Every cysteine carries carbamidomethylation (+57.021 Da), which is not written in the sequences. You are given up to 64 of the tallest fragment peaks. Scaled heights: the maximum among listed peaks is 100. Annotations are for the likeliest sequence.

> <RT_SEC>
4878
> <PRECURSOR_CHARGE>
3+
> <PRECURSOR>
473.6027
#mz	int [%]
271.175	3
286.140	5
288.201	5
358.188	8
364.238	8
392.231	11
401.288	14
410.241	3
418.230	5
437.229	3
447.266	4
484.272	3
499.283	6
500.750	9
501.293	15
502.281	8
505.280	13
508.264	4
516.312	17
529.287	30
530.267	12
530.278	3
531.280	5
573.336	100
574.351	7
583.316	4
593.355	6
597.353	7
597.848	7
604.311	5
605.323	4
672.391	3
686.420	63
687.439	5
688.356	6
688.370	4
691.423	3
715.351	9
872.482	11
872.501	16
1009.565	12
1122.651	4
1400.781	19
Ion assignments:
288.201	y2
401.288	y3
516.312	y4
573.336	y5
686.420	y6
872.501	y7
1009.565	y8
505.280	y8 2+
1122.651	y9
597.353	y10 2+
410.241	b4
271.175	y2-NH3
499.283	y4-NH3
392.231	b4-H2O
529.287	b5-H2O
530.267	b5-NH3
358.188	b6-H2O 2+
500.750	b9-H2O 2+
286.140	int. LGD
437.229	int. LHW
508.264	int. ALHW
605.323	int. PALHW
Top hit: QPALHWLGDLIR
Reliability: 0.99
Other candidates: none in contention
Modifications: none
Molecular formula: C66H103N19O16
Theoretical neutral mass: 1417.7830 Da
Share of listed intensity explained: 72%
Cleavages seen: 9 of 11
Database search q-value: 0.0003

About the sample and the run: Proteins were cut into peptides with trypsin. Analysis was carried out on timsTOF HT.